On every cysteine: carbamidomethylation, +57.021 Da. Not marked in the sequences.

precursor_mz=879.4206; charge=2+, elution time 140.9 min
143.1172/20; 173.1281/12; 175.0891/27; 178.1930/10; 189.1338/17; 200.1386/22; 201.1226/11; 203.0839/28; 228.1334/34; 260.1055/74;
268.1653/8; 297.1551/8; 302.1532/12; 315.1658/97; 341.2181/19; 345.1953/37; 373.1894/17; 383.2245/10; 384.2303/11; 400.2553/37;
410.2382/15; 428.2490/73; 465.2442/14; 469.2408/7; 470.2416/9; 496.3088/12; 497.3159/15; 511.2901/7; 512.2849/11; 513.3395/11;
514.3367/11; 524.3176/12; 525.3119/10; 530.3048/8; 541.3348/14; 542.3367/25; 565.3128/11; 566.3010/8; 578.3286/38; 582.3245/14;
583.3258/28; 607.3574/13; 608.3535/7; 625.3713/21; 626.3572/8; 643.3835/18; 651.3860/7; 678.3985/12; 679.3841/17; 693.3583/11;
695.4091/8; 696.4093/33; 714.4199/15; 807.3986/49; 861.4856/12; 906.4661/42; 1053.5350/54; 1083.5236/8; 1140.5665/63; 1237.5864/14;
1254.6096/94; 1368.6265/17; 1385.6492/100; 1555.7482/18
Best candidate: AMGIMNSFLNDIFER [confident, 99%]
Formula: C77H120N20O23S2
Calculated monoisotopic mass: 1756.8277 Da
Matched intensity: 40%
Bond coverage: 7 of 14
Identified fragments:
143.1172/20 (unassigned); 173.1281/12 (unassigned); 175.0891/27 (a(2)); 178.1930/10 (unassigned); 189.1338/17 (unassigned); 200.1386/22 (unassigned); 201.1226/11 (unassigned); 203.0839/28 (b(2)); 228.1334/34 (unassigned); 260.1055/74 (b(3));
268.1653/8 (unassigned); 297.1551/8 (unassigned); 302.1532/12 (internal MGI); 315.1658/97 (unassigned); 341.2181/19 (unassigned); 345.1953/37 (a(4)); 373.1894/17 (b(4)); 383.2245/10 (unassigned); 384.2303/11 (unassigned); 400.2553/37 (unassigned);
410.2382/15 (unassigned); 428.2490/73 (unassigned); 465.2442/14 (unassigned); 469.2408/7 (unassigned); 470.2416/9 (unassigned); 496.3088/12 (unassigned); 497.3159/15 (unassigned); 511.2901/7 (unassigned); 512.2849/11 (unassigned); 513.3395/11 (unassigned);
514.3367/11 (unassigned); 524.3176/12 (unassigned); 525.3119/10 (unassigned); 530.3048/8 (unassigned); 541.3348/14 (unassigned); 542.3367/25 (unassigned); 565.3128/11 (unassigned); 566.3010/8 (unassigned); 578.3286/38 (unassigned); 582.3245/14 (unassigned);
583.3258/28 (unassigned); 607.3574/13 (unassigned); 608.3535/7 (unassigned); 625.3713/21 (unassigned); 626.3572/8 (unassigned); 643.3835/18 (unassigned); 651.3860/7 (unassigned); 678.3985/12 (unassigned); 679.3841/17 (unassigned); 693.3583/11 (unassigned);
695.4091/8 (unassigned); 696.4093/33 (unassigned); 714.4199/15 (unassigned); 807.3986/49 (unassigned); 861.4856/12 (unassigned); 906.4661/42 (y(7)); 1053.5350/54 (y(8)); 1083.5236/8 (unassigned); 1140.5665/63 (y(9)); 1237.5864/14 (y(10)-NH3);
1254.6096/94 (y(10)); 1368.6265/17 (y(11)-NH3); 1385.6492/100 (y(11)); 1555.7482/18 (y(13))

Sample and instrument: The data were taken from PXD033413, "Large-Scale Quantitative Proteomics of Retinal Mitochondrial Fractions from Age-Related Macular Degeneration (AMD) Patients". The material is from Homo sapiens. Cleaved with trypsin. Instrument for these spectra: Orbitrap Fusion Lumos.